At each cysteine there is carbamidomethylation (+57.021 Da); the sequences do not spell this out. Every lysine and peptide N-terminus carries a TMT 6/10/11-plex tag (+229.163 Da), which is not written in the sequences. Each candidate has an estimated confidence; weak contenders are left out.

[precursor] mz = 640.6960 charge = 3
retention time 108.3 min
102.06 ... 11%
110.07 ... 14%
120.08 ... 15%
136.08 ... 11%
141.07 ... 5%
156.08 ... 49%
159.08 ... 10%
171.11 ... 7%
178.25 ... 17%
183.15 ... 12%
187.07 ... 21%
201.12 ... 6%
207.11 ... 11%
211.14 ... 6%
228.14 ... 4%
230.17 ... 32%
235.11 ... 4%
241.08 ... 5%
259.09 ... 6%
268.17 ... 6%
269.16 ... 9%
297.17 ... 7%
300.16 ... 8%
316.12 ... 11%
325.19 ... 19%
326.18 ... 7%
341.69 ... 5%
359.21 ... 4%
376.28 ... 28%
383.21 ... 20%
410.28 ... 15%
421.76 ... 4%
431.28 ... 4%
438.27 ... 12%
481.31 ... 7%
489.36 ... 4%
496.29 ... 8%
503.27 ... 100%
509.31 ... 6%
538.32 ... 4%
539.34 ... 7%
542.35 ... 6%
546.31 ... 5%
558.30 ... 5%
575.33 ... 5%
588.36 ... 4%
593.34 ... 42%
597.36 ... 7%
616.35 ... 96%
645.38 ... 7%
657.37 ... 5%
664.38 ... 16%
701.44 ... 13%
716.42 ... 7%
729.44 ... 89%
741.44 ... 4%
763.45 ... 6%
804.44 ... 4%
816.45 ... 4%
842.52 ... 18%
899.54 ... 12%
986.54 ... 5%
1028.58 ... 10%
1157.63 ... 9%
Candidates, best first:
1. GTDIILGEEVAPLGGLH, high, 99%
PTMs: only the fixed ones
Formula: C83[13C]4H143N20[15N]O27
Precursor error: +4.9 ppm
Matched intensity: 76%
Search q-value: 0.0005
Protein match: Protein translocase subunit SecA (secA, Q24MT3)
Residues: 489-505
Taxon: Desulfitobacterium hafniense
Observed mass: 1919.066 Da
Marked peaks:
immonium E	102.06
immonium H	110.07
y1	156.08
int. GE-CO	159.08
int. LG	171.11
int. PL-CO	183.15
int. GE	187.07
int. PL	211.14
int. LGG	228.14
whole tag	230.17
int. EE-H2O	241.08
int. EE	259.09
int. VAP	268.17
y2	269.16
y6++	297.17
int. LGE	300.16
int. GEE	316.12
int. PLGG	325.19
y3	326.18
y4	383.21
int. PLGGL	438.27
y5	496.29
b3	503.27
a4	588.36
y6	593.34
b4	616.35
y7	664.38
a5	701.44
b5	729.44
y8	763.45
b6	842.52
b7	899.54
b8	1028.58
b9	1157.63

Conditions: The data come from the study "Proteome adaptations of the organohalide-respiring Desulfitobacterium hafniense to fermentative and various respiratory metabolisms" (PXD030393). The material is from Desulfitobacterium hafniense DCB-2. Sample details: strain: DCB-2; material: cells; extract: OFF-Gel peptide fraction; fraction: 01. Digest: trypsin. Instrument = Orbitrap Fusion Lumos; fragmentation = HCD.